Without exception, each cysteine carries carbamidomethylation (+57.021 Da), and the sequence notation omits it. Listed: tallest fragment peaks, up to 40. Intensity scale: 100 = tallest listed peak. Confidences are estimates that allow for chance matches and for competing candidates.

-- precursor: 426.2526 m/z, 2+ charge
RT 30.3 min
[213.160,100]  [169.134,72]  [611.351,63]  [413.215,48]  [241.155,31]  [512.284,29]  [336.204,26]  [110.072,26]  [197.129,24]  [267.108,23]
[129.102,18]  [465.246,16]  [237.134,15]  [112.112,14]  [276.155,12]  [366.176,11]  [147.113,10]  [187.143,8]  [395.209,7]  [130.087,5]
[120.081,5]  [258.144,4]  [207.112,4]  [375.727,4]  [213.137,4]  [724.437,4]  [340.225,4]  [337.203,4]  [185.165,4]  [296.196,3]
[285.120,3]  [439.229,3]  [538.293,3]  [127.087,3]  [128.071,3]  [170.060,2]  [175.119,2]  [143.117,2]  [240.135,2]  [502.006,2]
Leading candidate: [+26.0157]-TLVVHEK 85%
Error: -0.7 ppm | Intensity explained: 72% | Protein: Superoxide dismutase [Cu-Zn] (SOD1, P00441) | Position in protein: 117-123 | Taxon: Homo sapiens | Residues the ladder does not order: none
Matched peaks:
[213.160,100] [a2]  [169.134,72] [?]  [611.351,63] [y5]  [413.215,48] [y3]  [241.155,31] [b2]  [512.284,29] [y4]  [336.204,26] [VVH internal]  [110.072,26] [H immonium]  [197.129,24] [?]  [267.108,23] [HE internal]
[129.102,18] [y1-H2O]  [465.246,16] [VVHE internal]  [237.134,15] [VH internal]  [112.112,14] [?]  [276.155,12] [y2]  [366.176,11] [VHE internal]  [147.113,10] [y1]  [187.143,8] [?]  [395.209,7] [?]  [130.087,5] [y1-NH3]
[120.081,5] [?]  [258.144,4] [y2-H2O]  [207.112,4] [?]  [375.727,4] [?]  [213.137,4] [?]  [724.437,4] [y6]  [340.225,4] [b3]  [337.203,4] [?]  [185.165,4] [?]  [296.196,3] [?]
[285.120,3] [?]  [439.229,3] [?]  [538.293,3] [?]  [127.087,3] [?]  [128.071,3] [b1]  [170.060,2] [?]  [175.119,2] [?]  [143.117,2] [?]  [240.135,2] [?]  [502.006,2] [?]

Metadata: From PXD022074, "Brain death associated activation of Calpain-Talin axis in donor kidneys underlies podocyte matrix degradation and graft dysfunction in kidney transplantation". The analysed material came from Homo sapiens. The sample: run type: fraction series; material: kidney cortex biopsy, pooled; fraction: gel slice 21. Proteins were digested with trypsin. What were the spectra measured on? Q Exactive HF.